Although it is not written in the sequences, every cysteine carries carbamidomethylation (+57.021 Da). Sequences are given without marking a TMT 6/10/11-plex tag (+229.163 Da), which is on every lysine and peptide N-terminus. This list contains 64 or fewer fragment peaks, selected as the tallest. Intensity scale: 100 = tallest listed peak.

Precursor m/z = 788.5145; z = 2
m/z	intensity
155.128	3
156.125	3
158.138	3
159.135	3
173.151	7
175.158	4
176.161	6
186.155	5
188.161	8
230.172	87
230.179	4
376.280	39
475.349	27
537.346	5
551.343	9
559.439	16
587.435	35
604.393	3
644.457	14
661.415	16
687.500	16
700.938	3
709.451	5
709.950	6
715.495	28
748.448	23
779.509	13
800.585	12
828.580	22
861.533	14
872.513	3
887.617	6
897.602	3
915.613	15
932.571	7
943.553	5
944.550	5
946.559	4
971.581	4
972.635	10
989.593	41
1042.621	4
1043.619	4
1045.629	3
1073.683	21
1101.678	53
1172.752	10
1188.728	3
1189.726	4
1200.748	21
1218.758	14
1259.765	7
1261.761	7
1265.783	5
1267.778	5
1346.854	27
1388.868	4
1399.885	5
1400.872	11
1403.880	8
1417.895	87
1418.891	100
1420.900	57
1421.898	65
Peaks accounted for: 230.172: tag ion, 376.280: y(1), 475.349: y(2), 551.343: b(7)++, 559.439: a(1), 587.435: b(1), 604.393: y(3), 644.457: b(2), 661.415: y(4), 687.500: a(3), 715.495: b(3), 748.448: y(5), 779.509: precursor-H2O++, 800.585: a(4), 828.580: b(4), 861.533: y(6), 887.617: a(5), 897.602: b(5)-H2O, 915.613: b(5), 932.571: y(7), 971.581: y(8)-H2O, 972.635: b(6), 989.593: y(8), 1073.683: a(7), 1101.678: b(7), 1172.752: a(8), 1200.748: b(8)
Proposed peptides:
  KGALSGEVK [secure, 99%]
Modifications: only the fixed ones
Chemical formula: C62[13C]12H129N14[15N]3O19
Theoretical neutral mass: 1574.9964 Da
Error: +11.4 ppm
Intensity explained: 53%
Backbone bonds with an ion: 8 of 8
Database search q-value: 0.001
Protein's organism: Desulfitobacterium hafniense

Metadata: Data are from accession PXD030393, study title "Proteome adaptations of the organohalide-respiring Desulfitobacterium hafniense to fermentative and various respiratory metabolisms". This one is from Desulfitobacterium hafniense DCB-2. Conditions of this sample: strain: DCB-2; material: cells; extract: OFF-Gel peptide fraction; fraction: 11. Digested with trypsin. The peptide ions were fragmented by HCD; the mass spectrometer was Orbitrap Fusion Lumos.